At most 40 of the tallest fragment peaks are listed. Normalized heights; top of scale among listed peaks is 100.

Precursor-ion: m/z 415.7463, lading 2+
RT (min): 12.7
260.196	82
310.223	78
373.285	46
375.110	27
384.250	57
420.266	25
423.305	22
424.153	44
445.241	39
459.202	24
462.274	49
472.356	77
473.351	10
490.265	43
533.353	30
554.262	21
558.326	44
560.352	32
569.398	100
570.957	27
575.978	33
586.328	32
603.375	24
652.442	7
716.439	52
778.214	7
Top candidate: NM(ox)PVLIK (99%)
Modifications: oxidation on M2
Monoisotopic mass: 829.4732 Da
Precursor error: +5.9 ppm
Bond coverage: 5 of 6
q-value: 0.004
Identified fragments:
* 260.196 = y2
* 373.285 = y3
* 472.356 = y4
* 554.262 = b5-17
* 569.398 = y5
* 652.442 = y6-64
* 716.439 = y6

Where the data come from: This one is from Phytophthora nicotianae. Conditions of this sample: material: zoospore cell body membrane fraction; time: zoospore stage; medium: V8 liquid medium, then 2% water agar for 7 days, zoospores released in water; extract: membrane-enriched (Mem-PER), SDS-PAGE gel band in-gel tryptic digest. The digesting enzyme was trypsin. Acquisition instrument: timsTOF Pro.